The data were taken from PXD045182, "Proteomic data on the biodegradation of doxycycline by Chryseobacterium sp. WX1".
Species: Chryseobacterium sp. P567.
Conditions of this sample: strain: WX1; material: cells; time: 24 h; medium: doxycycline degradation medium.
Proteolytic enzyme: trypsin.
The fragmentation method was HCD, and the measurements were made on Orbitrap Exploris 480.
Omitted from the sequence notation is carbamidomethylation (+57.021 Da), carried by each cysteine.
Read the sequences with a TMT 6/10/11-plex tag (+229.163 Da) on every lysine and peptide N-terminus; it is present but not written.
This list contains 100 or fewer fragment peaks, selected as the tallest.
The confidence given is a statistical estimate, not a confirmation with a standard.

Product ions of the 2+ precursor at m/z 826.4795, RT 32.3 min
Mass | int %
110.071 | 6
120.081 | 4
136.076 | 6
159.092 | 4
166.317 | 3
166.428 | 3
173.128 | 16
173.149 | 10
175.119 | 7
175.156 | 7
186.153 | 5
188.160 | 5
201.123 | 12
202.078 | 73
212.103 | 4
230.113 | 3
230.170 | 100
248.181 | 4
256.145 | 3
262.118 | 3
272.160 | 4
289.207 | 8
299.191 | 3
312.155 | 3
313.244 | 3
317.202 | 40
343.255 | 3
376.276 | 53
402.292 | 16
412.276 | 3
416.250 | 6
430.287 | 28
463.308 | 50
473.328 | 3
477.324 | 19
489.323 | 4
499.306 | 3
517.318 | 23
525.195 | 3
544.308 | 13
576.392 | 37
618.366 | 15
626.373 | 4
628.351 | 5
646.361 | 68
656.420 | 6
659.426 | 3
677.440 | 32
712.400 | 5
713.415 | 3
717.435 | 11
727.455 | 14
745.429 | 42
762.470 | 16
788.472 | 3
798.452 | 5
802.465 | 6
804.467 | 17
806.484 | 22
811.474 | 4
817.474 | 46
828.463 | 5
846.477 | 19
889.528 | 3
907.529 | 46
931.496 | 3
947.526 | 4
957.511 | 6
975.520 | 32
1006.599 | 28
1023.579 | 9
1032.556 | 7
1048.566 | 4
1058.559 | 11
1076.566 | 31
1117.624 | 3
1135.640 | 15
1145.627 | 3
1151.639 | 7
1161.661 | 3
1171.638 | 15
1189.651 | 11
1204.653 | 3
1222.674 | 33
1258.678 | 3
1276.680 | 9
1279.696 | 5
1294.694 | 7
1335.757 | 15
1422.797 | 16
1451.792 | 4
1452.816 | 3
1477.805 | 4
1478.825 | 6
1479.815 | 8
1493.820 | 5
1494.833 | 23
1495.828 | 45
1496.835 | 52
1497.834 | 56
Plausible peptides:
1. SLSEVTETISK (prob. 0.99)
Modified residues: only the fixed ones | Error: -0.1 ppm | Bonds covered: 10 of 10 | Neutral mass: 1650.944 Da | Termini: one end was not made by the enzyme
Fragment matches:
- 173.128: internal LS-CO
- 201.123: internal LS
- 230.170: intact tag
- 289.207: a1
- 317.202: b1
- 376.276: y1
- 402.292: a2
- 412.276: b2-H2O
- 430.287: b2
- 463.308: y2
- 489.323: a3
- 499.306: b3-H2O
- 517.318: b3
- 576.392: y3
- 618.366: a4
- 628.351: b4-H2O
- 646.361: b4
- 659.426: y4-H2O
- 677.440: y4
- 717.435: a5
- 745.429: b5
- 788.472: y5-H2O
- 806.484: y5
- 817.474: prec-H2O 2+
- 828.463: b6-H2O
- 846.477: b6
- 889.528: y6-H2O
- 907.529: y6
- 947.526: a7
- 957.511: b7-H2O
- 975.520: b7
- 1006.599: y7
- 1048.566: a8
- 1058.559: b8-H2O
- 1076.566: b8
- 1117.624: y8-H2O
- 1135.640: y8
- 1161.661: a9
- 1171.638: b9-H2O
- 1189.651: b9
- 1204.653: y9-H2O
- 1222.674: y9
- 1258.678: b10-H2O
- 1276.680: b10
- 1335.757: y10